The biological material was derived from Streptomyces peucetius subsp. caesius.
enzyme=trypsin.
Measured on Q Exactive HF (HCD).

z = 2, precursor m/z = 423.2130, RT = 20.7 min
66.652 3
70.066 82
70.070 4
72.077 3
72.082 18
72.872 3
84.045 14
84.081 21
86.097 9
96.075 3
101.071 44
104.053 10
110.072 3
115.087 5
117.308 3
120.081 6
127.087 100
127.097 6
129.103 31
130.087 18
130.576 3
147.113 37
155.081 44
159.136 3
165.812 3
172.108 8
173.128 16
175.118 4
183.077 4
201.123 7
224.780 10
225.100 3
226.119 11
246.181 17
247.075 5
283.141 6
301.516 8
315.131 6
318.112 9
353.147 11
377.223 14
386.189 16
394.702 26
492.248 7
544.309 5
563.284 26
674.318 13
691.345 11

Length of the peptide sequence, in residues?
A total of 8 residues.

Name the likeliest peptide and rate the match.
GPQADMVK
Match confidence: very high

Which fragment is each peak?
y1 147.11 | y2 246.18 | y3 377.22 | y4 492.25 | y5 563.28 | y6 691.35 | y7^2 394.70 | b2 155.08 | b3 283.14 | y1-H2O 129.10 | y1-NH3 130.09 | y6-NH3 674.32 | y7-NH3^2 386.19 | a2 127.09 | int(PQ) 226.12 | int(DM) 247.08 | int(QAD) 315.13 | int(ADM) 318.11 | Imm-P 70.07 | Imm-V 72.08 | Imm-Q-NH3 84.05 | Imm-K-NH3 84.08 | Imm-Q 101.07 | Imm-M 104.05

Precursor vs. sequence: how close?
The calculated m/z comes out at 423.2129, for an error of +0.2 ppm.

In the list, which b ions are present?
b2 and b3.

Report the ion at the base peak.
m/z 127.087 is a2: the first 2 residues (GP), charge 1+, minus CO.

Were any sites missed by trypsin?
The peptide contains none.